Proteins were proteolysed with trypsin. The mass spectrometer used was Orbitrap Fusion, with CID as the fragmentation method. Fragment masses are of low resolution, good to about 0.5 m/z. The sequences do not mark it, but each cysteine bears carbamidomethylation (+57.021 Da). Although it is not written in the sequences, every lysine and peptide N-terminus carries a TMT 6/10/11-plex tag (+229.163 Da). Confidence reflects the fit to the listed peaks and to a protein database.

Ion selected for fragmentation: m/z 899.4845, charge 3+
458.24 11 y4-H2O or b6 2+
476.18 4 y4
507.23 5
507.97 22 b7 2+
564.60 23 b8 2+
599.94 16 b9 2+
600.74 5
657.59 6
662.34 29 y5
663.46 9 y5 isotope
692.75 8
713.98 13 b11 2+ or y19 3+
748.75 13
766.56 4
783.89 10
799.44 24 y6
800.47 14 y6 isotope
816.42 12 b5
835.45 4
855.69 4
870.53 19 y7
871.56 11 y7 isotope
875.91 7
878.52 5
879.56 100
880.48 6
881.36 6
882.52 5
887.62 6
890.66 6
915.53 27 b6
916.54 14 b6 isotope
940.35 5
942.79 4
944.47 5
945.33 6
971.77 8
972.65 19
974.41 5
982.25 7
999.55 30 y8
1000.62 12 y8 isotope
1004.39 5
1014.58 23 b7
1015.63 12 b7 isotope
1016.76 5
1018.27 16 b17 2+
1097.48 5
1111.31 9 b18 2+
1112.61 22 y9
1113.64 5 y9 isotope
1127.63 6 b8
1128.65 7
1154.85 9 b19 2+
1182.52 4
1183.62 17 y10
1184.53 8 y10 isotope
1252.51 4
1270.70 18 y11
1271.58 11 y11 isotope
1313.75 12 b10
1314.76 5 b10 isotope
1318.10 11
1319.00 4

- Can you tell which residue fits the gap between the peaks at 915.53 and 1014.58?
  The match is valine (V): gap 99.05, residue mass 99.07.

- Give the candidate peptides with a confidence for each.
  #1 LSQEEVVLADLSALEAHWSTLR [confident, 99%]

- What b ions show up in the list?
  b5, b6, b7, b8, b9, b10, b17, b18 and b19.

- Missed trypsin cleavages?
  Missed cleavages: none.

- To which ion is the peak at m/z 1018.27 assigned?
  Ion: b17 2+. m/z: 1018.27. Corresponds to the first 17 residues (LSQEEVVLADLSALEAH), charge 2+.

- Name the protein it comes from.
  Microtubule-actin cross-linking factor 1, isoforms 1/2/3/4/5 (MACF1, Q9UPN3), residues 1180 to 1201.